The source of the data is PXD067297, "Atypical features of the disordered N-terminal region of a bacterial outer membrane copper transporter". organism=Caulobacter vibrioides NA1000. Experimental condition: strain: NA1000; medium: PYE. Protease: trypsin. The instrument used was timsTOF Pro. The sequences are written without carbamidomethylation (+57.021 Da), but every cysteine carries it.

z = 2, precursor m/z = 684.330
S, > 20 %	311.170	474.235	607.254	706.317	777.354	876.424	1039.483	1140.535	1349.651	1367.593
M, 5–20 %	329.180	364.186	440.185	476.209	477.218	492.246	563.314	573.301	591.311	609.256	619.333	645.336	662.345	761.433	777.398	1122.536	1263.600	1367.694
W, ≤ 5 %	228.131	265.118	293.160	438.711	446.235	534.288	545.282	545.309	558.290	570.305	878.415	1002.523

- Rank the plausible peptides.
  NLTYVAVMEGDR
Probability correct: 0.99

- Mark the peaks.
  m/z 476.209: y4
m/z 607.254: y5
m/z 706.317: y6
m/z 777.354: y7
m/z 876.424: y8
m/z 438.711: y8 2+
m/z 1039.483: y9
m/z 1140.535: y10
m/z 228.131: b2
m/z 329.180: b3
m/z 492.246: b4
m/z 591.311: b5
m/z 662.345: b6
m/z 761.433: b7
m/z 1122.536: y10-H2O
m/z 311.170: b3-H2O
m/z 474.235: b4-H2O
m/z 573.301: b5-H2O
m/z 645.336: b6-NH3
m/z 563.314: a5
m/z 265.118: TY internal
m/z 364.186: TYV internal